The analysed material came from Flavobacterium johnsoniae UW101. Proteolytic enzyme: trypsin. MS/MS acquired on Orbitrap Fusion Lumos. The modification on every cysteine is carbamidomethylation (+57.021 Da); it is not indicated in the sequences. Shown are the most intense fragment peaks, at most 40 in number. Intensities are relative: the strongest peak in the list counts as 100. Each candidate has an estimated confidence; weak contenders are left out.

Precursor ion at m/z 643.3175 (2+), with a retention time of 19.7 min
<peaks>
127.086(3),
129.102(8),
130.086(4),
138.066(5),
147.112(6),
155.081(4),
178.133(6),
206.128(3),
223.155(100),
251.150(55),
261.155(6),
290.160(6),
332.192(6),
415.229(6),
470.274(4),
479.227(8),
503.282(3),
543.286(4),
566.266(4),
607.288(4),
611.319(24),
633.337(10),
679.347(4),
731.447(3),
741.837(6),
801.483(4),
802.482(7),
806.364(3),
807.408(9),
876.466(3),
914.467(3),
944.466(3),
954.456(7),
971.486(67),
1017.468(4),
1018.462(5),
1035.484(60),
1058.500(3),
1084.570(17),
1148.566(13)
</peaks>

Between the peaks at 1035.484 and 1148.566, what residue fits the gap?
They sit 113.082 apart, and that matches leucine or isoleucine (L/I) (residue mass 113.084).

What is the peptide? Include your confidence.
HIGGSNLQM(ox)GQK - near certain, 99%

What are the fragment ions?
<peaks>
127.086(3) [?],
129.102(8) [y1-H2O],
130.086(4) [y1-NH3],
138.066(5) [?],
147.112(6) [y1],
155.081(4) [?],
178.133(6) [?],
206.128(3) [?],
223.155(100) [a2],
251.150(55) [b2],
261.155(6) [?],
290.160(6) [b3-H2O],
332.192(6) [y3],
415.229(6) [y4-CH4SO],
470.274(4) [?],
479.227(8) [y4],
503.282(3) [?],
543.286(4) [y5-CH4SO],
566.266(4) [b6],
607.288(4) [y5],
611.319(24) [precursor-CH4SO++],
633.337(10) [?],
679.347(4) [b7],
731.447(3) [?],
741.837(6) [?],
801.483(4) [?],
802.482(7) [?],
806.364(3) [?],
807.408(9) [b8],
876.466(3) [?],
914.467(3) [y9-CH4SO],
944.466(3) [?],
954.456(7) [?],
971.486(67) [y10-CH4SO],
1017.468(4) [y10-H2O],
1018.462(5) [y10-NH3],
1035.484(60) [y10],
1058.500(3) [?],
1084.570(17) [y11-CH4SO],
1148.566(13) [y11]
</peaks>